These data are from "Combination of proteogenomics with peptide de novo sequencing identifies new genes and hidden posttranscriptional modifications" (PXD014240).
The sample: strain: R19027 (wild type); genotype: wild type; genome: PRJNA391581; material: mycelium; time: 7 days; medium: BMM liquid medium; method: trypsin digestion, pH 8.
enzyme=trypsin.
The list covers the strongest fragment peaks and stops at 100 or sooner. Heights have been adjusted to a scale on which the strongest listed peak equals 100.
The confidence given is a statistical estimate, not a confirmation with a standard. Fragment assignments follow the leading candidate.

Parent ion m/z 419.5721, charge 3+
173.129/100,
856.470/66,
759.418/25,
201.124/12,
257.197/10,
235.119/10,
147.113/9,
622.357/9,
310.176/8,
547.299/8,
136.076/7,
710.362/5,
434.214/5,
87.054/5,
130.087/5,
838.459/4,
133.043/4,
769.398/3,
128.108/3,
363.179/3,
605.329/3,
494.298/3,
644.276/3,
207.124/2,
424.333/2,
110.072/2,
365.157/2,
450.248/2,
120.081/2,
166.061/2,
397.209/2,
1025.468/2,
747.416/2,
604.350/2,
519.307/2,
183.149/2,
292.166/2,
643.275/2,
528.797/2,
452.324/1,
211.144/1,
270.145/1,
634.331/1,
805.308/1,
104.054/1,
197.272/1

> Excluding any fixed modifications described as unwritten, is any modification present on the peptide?
Nope.

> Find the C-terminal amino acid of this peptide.
Lysine (K)

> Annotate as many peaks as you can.
147.113 -> y(1); 310.176 -> y(2); 494.298 -> y(4); 622.357 -> y(5); 759.418 -> y(6); 856.470 -> y(7); 528.797 -> y(9)++; 201.124 -> b(2); 130.087 -> y(1)-NH3; 292.166 -> y(2)-H2O; 605.329 -> y(5)-NH3; 270.145 -> b(3)-H2O; 173.129 -> a(2); 183.149 -> LP-CO internal; 207.124 -> PH-CO internal; 211.144 -> LP internal; 235.119 -> PH internal; 363.179 -> PHQ internal; 434.214 -> PHQA internal; 450.248 -> HQAI internal; 547.299 -> PHQAI internal; 710.362 -> PHQAIY internal; 110.072 -> immonium H; 136.076 -> immonium Y

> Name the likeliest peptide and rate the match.
#1 SLSLPHQAIYK (prob. 99%)

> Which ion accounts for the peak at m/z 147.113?
m/z 147.113 = y(1); the last residue (K), charge 1+.